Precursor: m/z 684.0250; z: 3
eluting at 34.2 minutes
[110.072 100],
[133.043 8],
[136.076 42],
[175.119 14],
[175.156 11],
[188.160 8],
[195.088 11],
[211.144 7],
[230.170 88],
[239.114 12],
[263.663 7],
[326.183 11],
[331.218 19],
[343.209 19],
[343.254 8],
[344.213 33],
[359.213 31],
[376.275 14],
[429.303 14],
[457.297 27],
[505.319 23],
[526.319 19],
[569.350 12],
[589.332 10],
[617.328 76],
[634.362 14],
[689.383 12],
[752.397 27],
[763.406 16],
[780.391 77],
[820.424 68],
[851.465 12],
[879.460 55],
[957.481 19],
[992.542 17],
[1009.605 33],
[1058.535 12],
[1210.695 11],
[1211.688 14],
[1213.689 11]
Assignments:
* 110.07 = imm(H)
* 230.17 = tag ion
* 780.39 = b4
* 617.33 = b3
* 820.42 = y5
* 879.46 = b5
* 136.08 = imm(Y)
* 344.21 = b1
* 752.40 = a4
* 457.30 = b2
* 505.32 = y2
* 957.48 = y6
* 992.54 = b6
* 763.41 = y4
* 634.36 = y3
* 429.30 = a2
* 851.47 = a5
* 1058.54 = y7
* 239.11 = internal TH
* 195.09 = internal HG
* 589.33 = a3
* 133.04 = imm(C(cam))
Possible identities:
  [TMT6plex]-NIC[Carbamidomethyl]YVITHGEEK[TMT6plex]E - very high
Monoisotopic mass: 2049.0607 Da; Cleavages seen: 11 of 12; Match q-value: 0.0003; Termini: one end was not made by the enzyme; Residues the ladder does not order: K12-E13

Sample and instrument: Source species: Danio rerio. The proteins had been digested by trypsin. The instrument used was Q Exactive.